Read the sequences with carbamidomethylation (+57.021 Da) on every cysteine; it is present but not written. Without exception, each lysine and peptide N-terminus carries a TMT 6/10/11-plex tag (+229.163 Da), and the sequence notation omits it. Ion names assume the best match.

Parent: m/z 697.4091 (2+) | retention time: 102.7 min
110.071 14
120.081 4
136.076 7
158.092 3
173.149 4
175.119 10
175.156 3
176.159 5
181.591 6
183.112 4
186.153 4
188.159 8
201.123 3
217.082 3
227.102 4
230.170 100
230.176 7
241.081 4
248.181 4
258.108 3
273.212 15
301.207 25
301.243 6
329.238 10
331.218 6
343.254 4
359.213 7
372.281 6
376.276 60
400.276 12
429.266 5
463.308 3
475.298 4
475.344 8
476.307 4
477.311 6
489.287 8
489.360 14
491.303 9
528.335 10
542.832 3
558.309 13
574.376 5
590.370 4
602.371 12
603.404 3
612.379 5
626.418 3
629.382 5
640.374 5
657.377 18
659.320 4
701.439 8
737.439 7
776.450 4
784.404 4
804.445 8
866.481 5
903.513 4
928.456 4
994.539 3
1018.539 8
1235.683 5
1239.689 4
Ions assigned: immonium F 120.081; tag ion 230.170; a1 273.212; b1 301.207; a2 372.281; y1 376.276; b2 400.276; y2 491.303; b3 528.335; y3 590.370; a4 629.382; b4 657.377; y4 737.439; a5 776.450; b5 804.445; y5 866.481; b6 903.513; y6 994.539; b7 1018.539
Potential peptides:
1. AVQEFVDK [high]
Chemical formula: C58[13C]8H106N12[15N]2O18
Calculated mass: 1392.8019 Da
Bonds covered: 7 of 7
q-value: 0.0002
Observed mass: 1392.804 Da

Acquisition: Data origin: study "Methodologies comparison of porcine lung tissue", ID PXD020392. The material is from Sus scrofa domesticus. Recorded for this sample: material: lung tissue; tmt mix: control and hydrogen sulfide inhalation lung samples; fraction: fraction 4. Cleaved with trypsin. Acquisition: HCD on Orbitrap Fusion Lumos.